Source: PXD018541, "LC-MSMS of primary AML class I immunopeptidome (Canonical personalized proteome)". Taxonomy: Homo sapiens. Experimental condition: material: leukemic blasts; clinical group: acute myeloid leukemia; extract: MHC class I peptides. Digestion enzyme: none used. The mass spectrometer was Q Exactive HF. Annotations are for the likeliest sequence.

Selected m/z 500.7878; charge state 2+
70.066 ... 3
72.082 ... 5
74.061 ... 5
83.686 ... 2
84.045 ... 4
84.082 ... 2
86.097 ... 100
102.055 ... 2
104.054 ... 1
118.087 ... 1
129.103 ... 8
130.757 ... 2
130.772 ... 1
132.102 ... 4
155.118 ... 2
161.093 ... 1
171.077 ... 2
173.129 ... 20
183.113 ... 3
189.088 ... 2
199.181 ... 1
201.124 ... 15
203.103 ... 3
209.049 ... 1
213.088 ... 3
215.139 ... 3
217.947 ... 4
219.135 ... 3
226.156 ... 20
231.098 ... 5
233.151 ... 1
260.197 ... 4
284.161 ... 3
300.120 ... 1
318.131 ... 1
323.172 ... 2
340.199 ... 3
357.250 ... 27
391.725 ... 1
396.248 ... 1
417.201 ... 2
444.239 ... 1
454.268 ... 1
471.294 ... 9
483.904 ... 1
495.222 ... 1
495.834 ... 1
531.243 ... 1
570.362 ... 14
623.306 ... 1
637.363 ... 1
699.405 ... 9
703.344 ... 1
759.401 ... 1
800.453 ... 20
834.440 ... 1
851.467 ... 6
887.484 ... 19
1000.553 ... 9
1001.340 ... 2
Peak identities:
132.102: y1
260.197: y2
357.250: y3
471.294: y4
570.362: y5
699.405: y6
800.453: y7
887.484: y8
201.124: b2
454.268: y4-NH3
391.725: y7-H2O++
183.113: b2-H2O
284.161: b3-H2O
851.467: b8-H2O
173.129: a2
161.093: internal-ST-CO
171.077: internal-ST-H2O
189.088: internal-ST
203.103: internal-TE-CO
213.088: internal-TE-H2O
226.156: internal-PK
231.098: internal-TE
300.120: internal-STE-H2O
318.131: internal-STE
340.199: internal-NPK
417.201: internal-STEV
70.066: imm. P
72.082: imm. V
74.061: imm. T
84.045: imm. E-H2O
84.082: imm. K-NH3
86.097: imm. L/I
102.055: imm. E
Candidate: ISTEVNPKL
ID confidence: 99%
PTMs: none
Matched intensity: 85%
Neutral mass: 999.561 Da
Order taken from the database: none